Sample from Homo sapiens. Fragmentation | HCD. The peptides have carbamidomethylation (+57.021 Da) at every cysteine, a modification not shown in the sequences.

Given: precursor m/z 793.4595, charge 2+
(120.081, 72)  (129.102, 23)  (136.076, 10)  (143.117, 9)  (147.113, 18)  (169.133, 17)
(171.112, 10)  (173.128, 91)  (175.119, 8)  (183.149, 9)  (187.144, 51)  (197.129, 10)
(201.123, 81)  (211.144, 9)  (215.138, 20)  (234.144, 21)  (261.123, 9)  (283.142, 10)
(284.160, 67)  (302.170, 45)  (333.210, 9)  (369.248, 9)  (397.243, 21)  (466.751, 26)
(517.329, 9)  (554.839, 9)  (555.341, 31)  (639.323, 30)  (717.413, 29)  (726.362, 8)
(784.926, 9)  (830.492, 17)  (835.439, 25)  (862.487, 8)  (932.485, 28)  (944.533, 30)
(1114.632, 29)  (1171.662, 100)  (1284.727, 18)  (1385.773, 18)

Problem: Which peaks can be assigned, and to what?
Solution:
mz,ion
147.11,y1
234.14,y2
333.21,y3
517.33,y5
717.41,y7
830.49,y8
944.53,y9
1114.63,y11
1171.66,y12
1284.73,y13
1385.77,y14
201.12,b2
302.17,b3
129.10,y1-H2O
284.16,b3-H2O
397.24,b4-H2O
173.13,a2
143.12,IG-CO internal
171.11,IG internal
187.14,TI-CO internal
215.14,TI internal

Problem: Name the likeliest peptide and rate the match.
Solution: TVTIGGINIAEALVSK, 99%

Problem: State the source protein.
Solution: Staphylococcal nuclease domain-containing protein 1 (SND1, Q7KZF4), residues 442 to 457.

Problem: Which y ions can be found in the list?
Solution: y1, y2, y3, y5, y7, y8, y9, y11, y12, y13 and y14.

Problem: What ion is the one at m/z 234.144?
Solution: At m/z 234.144 the ion is y2, which denotes the last 2 residues (SK), charge 1+.

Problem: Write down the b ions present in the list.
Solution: b2 and b3.